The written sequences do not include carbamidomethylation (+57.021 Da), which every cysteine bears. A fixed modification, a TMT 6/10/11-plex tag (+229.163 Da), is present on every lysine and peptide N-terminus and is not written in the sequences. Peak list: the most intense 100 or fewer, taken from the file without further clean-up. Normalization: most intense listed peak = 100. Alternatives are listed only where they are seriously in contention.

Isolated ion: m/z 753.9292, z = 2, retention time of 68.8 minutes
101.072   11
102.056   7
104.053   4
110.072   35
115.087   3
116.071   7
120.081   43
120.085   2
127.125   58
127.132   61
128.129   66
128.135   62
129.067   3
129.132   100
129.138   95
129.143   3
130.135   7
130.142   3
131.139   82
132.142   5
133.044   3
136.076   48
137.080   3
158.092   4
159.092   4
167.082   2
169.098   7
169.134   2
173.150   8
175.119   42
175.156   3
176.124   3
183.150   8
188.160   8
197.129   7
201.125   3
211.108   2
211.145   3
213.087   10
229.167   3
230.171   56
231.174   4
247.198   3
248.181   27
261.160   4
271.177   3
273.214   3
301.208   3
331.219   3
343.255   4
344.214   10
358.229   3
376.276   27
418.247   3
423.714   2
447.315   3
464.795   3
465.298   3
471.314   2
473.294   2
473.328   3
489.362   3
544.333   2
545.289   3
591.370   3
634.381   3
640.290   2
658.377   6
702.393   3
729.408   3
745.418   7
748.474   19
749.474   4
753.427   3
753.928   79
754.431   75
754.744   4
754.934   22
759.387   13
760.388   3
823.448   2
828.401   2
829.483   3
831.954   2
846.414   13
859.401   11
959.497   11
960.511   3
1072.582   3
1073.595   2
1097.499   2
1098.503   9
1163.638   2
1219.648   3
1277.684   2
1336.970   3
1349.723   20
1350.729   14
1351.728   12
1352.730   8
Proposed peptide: NSNVDSILFIR (99%)
Modifications: only the fixed ones
Precursor error: +2.2 ppm
Share of listed intensity explained: 70%
Bonds covered: 8 of 10
Protein match: Myosin-binding protein C, fast-type (mybpc2b, A0A669BD42)
Position in protein: 928-938
Measured neutral mass: 1505.844 Da
Residues the ladder does not order: S2-N3, V4-D5
Marked peaks: 175.119 -> y1 +R; 331.219 -> y5++; 748.474 -> y6 +S; 1163.638 -> y10; 344.214 -> b1 +N; 545.289 -> b3 +SN; 759.387 -> b5 +VD; 846.414 -> b6 +S; 959.497 -> b7 +I; 1072.582 -> b8 +L; 1219.648 -> b9 +F; 158.092 -> y1-NH3; 271.177 -> y2-NH3; 418.247 -> y3-NH3; 828.401 -> b6-H2O; 745.418 -> parent-NH3++; 753.928 -> parent++; 120.081 -> immonium F; 230.171 -> cleaved tag; 127.125 -> tag reporter; 127.132 -> tag reporter; 128.129 -> tag reporter; 128.135 -> tag reporter; 129.132 -> tag reporter; 129.138 -> tag reporter; 129.143 -> tag reporter; 130.135 -> tag reporter; 130.142 -> tag reporter; 131.139 -> tag reporter; 132.142 -> tag reporter isotope; 176.124 -> y1 isotope; 231.174 -> cleaved tag isotope; 749.474 -> y6 isotope; 754.431 -> parent++ isotope; 754.934 -> parent++ 2nd isotope; 760.388 -> b5 isotope; 1073.595 -> b8 isotope

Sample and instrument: The sample was prepared from Oreochromis niloticus niloticus. Conditions of this sample: fraction: 5. The peptides result from digestion with trypsin. MS/MS on Q Exactive, fragmentation by HCD.